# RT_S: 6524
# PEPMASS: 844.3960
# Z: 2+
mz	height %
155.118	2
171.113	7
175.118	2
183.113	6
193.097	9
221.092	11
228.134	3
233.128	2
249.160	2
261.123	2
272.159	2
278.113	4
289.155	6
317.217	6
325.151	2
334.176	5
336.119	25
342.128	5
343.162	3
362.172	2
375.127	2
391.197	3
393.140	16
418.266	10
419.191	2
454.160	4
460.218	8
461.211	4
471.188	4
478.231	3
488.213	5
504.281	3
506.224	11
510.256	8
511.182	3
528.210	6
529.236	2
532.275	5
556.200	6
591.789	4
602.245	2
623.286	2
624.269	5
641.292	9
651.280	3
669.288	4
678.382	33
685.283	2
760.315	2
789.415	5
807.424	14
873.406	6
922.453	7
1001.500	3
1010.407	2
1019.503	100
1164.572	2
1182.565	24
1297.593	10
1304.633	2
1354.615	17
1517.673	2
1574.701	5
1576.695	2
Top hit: IGYGDYPDEPYTGIK
Probability: 99%
Elemental formula: C78H110N16O26
Mass error: -0.2 ppm
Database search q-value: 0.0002
Protein match: Hydrogenase large subunit (mbhL1, O66895)
Location: 310-324
Taxon: Aquifex aeolicus
Neutral mass: 1686.777 Da
Specificity: one end was not made by the enzyme
Stretches of unproven order: P10-Y11, G13-K15
Annotated peaks:
171.113	b2
193.097	internal GY-CO
221.092	internal GY
233.128	internal YP-CO
261.123	internal YP
272.159	internal TGI
278.113	internal GYG
317.217	y3
334.176	b3
336.119	internal YGD
342.128	internal PDE
362.172	internal PYT
391.197	b4
393.140	internal GYGD
418.266	y4
419.191	internal PYTG
478.231	a5
488.213	b5-H2O
506.224	b5
510.256	y9(2+)
532.275	internal PYTGI
591.789	y10(2+)
602.245	internal PDEPY
641.292	a6
651.280	b6-H2O
669.288	b6
678.382	y6
789.415	y7-H2O
807.424	y7
922.453	y8
1001.500	y9-H2O
1010.407	b9
1019.503	y9
1182.565	y10
1297.593	y11
1354.615	y12
1517.673	y13
1574.701	y14

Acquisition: The sample is from Aquifex aeolicus. Protein digestion was performed with trypsin. The fragmentation method was HCD, and the measurements were made on Q Exactive.